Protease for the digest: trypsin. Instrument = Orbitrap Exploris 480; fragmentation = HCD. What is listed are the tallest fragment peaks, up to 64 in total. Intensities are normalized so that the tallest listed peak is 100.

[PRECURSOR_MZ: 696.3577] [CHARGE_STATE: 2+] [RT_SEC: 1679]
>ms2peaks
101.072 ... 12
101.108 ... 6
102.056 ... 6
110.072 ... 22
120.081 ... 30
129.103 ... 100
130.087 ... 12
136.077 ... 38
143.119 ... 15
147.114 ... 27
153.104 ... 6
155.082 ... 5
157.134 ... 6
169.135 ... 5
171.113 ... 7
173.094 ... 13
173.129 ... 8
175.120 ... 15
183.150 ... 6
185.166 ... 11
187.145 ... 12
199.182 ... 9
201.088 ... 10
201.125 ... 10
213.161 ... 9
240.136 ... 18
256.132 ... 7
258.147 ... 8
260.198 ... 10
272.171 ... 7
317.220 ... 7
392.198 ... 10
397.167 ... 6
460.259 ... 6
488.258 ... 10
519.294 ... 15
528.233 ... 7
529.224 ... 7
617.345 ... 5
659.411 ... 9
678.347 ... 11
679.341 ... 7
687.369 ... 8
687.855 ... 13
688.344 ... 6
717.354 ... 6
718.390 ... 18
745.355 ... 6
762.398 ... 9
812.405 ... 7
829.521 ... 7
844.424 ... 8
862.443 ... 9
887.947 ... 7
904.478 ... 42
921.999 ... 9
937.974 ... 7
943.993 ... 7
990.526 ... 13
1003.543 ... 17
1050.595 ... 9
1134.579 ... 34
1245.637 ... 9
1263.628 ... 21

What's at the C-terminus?
Lysine (K).

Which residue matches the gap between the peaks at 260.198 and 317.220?
Observed difference: 57.022. Matching residue: glycine (G). Residue mass: 57.021.

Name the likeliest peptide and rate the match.
1. KEMVWAQW[Oxidation]GLK (90%)

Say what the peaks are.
{"129.103": "y1-H2O+", "904.478": "y7+", "1134.579": "y9+", "147.114": "y1+", "1263.628": "y10+", "718.390": "y6+", "240.136": "b2-H2O+", "1003.543": "y8+", "519.294": "y4+", "687.855": "precursor-NH3++", "130.087": "y1-NH3+", "101.072": "Q immonium", "488.258": "b4+", "260.198": "y2+", "258.147": "b2+", "317.220": "y3+", "102.056": "E immonium", "101.108": "a1+", "460.259": "a4+"}

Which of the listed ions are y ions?
y1, y2, y3, y4, y6, y7, y8, y9 and y10.

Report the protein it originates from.
Heterodisulfide reductase subunit E (C3Y92_17690, A0A4P6HNY6, Solidesulfovibrio carbinolicus), residues 50 to 60.

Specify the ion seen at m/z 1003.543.
m/z 1003.543 is labelled y8+, which refers to the last 8 residues (VWAQWGLK), charge 1+.

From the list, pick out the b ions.
b2 and b4.